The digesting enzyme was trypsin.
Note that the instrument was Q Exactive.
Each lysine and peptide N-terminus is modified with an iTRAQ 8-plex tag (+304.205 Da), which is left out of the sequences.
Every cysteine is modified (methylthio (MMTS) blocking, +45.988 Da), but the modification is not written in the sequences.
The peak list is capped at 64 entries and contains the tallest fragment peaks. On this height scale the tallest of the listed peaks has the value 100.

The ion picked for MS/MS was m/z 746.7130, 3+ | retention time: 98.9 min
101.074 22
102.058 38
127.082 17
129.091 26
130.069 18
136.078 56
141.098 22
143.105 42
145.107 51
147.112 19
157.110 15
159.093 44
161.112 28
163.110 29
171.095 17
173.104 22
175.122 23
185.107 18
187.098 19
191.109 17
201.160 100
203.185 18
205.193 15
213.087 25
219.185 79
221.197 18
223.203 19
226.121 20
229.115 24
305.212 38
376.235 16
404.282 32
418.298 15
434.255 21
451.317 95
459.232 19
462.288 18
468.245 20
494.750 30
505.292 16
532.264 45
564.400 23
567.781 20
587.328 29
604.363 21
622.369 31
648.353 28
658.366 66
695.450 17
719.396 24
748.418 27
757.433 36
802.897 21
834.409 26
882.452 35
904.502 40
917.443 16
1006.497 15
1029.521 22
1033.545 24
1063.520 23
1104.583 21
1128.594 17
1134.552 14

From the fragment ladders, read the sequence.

The precursor ion (m/z 746.7130, charge 3+) has a neutral mass of 2237.117 Da.

y ions read from the C-terminal end; the starting point is water plus a proton (19.018):
y1 175.122: +156.104 = R
y 587.328: +412.206 = a stretch of undetermined residues
y 658.366: +71.038 = A
y 757.433: +99.067 = V
y 904.502: +147.069 = F
y 1033.545: +129.043 = E
y 1104.583: +71.038 = A
How far from the last y ion to MH+? 1133.54 = a stretch of undetermined residues

Take a proton (1.007) as the start and read the b series from the N-terminus:
b1 434.255: +433.248 = E with the terminal +304.21
b2 505.292: +71.037 = A
b3 604.363: +99.071 = V
b4 719.396: +115.033 = D
b5 834.409: +115.013 = D
b7 1006.497: +172.088 = perhaps A + T (order unknown)
b8 1063.520: +57.023 = G
b9 1134.552: +71.032 = A

Result: EAVDD(172.088 Da)GAAEFVA(412.206 Da)R, incomplete where a mass is shown.

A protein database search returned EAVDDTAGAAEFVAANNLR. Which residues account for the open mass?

Gap 172.088 -> TA (172.085)
Gap 412.206 -> ANNL (412.207)
Whole peptide: calculated 2237.123 Da, measured 2237.117.

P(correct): 99%
What each peak is: y1-H2O 157.110, y1 175.122, cleaved tag 305.212, b1 434.255, b2 505.292, y5 587.328, b3 604.363, y6 658.366, b4 719.396, y7 757.433, b5 834.409, y8 904.502, b6-H2O 917.443, b7 1006.497, y9 1033.545, b8 1063.520, y10 1104.583, b9 1134.552